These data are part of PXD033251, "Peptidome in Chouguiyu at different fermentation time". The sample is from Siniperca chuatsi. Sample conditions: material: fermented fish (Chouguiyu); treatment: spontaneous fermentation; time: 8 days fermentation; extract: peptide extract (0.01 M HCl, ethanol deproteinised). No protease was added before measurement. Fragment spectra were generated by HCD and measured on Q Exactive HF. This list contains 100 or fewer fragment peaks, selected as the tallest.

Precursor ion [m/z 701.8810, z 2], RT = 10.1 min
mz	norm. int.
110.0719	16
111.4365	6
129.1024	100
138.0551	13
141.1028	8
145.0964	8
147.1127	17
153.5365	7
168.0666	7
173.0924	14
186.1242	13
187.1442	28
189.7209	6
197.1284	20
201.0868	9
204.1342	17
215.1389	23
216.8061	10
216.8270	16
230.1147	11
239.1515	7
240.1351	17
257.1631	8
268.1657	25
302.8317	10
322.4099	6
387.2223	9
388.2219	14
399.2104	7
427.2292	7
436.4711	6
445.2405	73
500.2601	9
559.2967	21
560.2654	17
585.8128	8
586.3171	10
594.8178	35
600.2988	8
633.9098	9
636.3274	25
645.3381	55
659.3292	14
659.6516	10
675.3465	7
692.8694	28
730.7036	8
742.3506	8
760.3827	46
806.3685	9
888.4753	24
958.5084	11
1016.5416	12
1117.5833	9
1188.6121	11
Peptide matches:
  ITATQKTVDGPSGK	0.99
Mods: none
Calculated mass: 1401.7464 Da
Explained intensity: 77%
Source protein: Glyceraldehyde-3-phosphate dehydrogenase (D7RF66)
Position in protein: 179-192
Neutral mass: 1401.747 Da
Stretches of unproven order: P11-S12
Fragment matches: y1 (147.1127) | y2 (204.1342) | y4 (388.2219) | y5 (445.2405) | y6 (560.2654) | y7 (659.3292) | y8 (760.3827) | y9 (888.4753) | y10 (1016.5416) | y11 (1117.5833) | y11²⁺ (559.2967) | y12 (1188.6121) | y12²⁺ (594.8178) | y13²⁺ (645.3381) | b2 (215.1389) | b4 (387.2223) | b9 (958.5084) | y1-H2O (129.1024) | y2-H2O (186.1242) | y5-H2O (427.2292) | y10-NH3²⁺ (500.2601) | y12-H2O²⁺ (585.8128) | y13-H2O²⁺ (636.3274) | b2-H2O (197.1284) | b3-H2O (268.1657) | a2 (187.1442) | precursor-H2O²⁺ (692.8694) | internal TA-CO (145.0964) | internal TA (173.0924) | internal TQ (230.1147) | internal QK (257.1631) | y12-H2O²⁺ isotope (586.3171)